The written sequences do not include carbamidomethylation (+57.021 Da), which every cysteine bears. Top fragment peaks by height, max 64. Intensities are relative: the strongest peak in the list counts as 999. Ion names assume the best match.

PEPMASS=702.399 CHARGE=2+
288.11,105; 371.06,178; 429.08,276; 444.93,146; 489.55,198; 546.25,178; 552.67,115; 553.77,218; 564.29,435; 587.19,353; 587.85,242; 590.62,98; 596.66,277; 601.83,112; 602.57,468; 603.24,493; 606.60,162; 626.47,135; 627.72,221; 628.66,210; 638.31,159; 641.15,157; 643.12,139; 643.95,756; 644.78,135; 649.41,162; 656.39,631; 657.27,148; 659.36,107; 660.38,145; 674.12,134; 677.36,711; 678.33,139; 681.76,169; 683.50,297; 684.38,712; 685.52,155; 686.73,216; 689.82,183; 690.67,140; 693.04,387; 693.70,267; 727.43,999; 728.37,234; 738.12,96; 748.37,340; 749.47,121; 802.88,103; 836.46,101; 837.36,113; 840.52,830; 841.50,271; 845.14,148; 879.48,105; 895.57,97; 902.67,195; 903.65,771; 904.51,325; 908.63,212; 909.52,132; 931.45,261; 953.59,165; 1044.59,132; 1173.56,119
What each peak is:
656.39,y(6)
727.43,y(7)
840.52,y(8)
953.59,y(9)
564.29,b(5)
677.36,b(6)
748.37,b(7)
546.25,b(5)-H2O
659.36,b(6)-H2O
693.04,parent-H2O^2
657.27,y(6) iso1
678.33,b(6) iso1
728.37,y(7) iso1
749.47,b(7) iso1
841.50,y(8) iso1
Leading candidate: TSDFLIAPIIASR (very likely)
Cleavages seen: 4 of 12; Protein's organism: Ceratopteris richardii; Residues the ladder does not order: T1-F4, P8-R13

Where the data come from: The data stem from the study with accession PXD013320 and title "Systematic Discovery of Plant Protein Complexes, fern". This sample is of Ceratopteris richardii origin. Proteins were proteolysed with trypsin. The measurements were made on Orbitrap Fusion. Fragment tolerance: 0.5 m/z.